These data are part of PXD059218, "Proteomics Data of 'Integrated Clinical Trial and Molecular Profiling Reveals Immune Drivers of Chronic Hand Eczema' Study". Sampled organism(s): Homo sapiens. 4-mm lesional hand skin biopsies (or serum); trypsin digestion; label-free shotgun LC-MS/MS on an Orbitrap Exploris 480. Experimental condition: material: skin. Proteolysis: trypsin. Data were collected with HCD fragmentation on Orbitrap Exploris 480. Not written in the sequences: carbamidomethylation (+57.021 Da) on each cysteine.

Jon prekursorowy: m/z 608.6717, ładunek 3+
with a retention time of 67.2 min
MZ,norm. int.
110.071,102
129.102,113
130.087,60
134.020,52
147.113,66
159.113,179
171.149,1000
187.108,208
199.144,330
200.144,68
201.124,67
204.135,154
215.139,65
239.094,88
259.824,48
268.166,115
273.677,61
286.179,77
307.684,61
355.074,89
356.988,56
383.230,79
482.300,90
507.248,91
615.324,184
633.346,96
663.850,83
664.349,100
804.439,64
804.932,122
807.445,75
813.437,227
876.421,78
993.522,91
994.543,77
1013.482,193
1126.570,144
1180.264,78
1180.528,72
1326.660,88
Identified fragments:
  147.113 y1 +K
  204.135 y2 +G
  159.113 y3^2 +L
  383.230 y7^2
  994.543 y10 +ATG
  813.437 y16^2
  199.144 b2 +VV
  129.102 y1-18
  130.087 y1-17
  187.108 y2-17
  804.439 y16-18^2
  804.932 y16-17^2
  171.149 a2
  201.124 int. LS
  215.139 int. TL
Proposed peptides:
* VVGLSCTLATGSTLFLGK 0.90
Monoisotopic mass: 1822.9863 Da
Error: +3.8 ppm
Bond coverage: 6 of 17
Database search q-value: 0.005
Protein: Chloride channel protein ClC-Ka (CLCNKA, P51800)
Protein positions: 148-165
Taxon: Homo sapiens
Precursor neutral mass: 1822.993 Da